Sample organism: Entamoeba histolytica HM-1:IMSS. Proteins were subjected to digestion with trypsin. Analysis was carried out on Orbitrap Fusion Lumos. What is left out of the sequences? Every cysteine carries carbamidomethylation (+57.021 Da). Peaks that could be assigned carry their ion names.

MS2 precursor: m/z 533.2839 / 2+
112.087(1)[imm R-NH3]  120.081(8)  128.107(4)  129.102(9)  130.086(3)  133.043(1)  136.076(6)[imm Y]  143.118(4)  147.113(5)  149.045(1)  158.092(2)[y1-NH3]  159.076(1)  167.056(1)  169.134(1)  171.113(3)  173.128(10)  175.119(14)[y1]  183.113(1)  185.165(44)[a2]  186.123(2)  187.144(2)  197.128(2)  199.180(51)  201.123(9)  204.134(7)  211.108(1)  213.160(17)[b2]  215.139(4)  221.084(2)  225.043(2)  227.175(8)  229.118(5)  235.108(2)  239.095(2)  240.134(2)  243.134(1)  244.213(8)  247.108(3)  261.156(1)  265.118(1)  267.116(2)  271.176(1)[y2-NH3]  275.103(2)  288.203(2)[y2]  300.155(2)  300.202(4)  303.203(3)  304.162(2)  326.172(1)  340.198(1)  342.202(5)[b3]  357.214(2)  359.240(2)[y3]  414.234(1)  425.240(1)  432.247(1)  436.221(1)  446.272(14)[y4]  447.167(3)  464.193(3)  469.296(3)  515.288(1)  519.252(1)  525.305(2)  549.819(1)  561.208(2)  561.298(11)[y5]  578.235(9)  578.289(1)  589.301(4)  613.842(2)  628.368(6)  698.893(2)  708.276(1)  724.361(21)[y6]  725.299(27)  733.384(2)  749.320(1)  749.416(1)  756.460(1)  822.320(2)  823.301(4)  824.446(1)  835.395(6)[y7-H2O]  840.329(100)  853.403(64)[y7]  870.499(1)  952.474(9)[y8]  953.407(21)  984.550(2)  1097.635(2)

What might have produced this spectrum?
LVEYDSALR
Certainty: 99%
Not ruled out: none in contention
Another precursor seems to contribute: VTGIELNNKPVEVGK, charge 3, m/z 532.97; its peaks: 147.11 [y1]; 201.12 [b2]; 204.13 [y2]; 303.20 [y3]; 432.25 [y4]; 628.37 [y6]; 756.46 [y7]; 870.50 [y8]; 984.55 [y9]; 1097.64 [y10]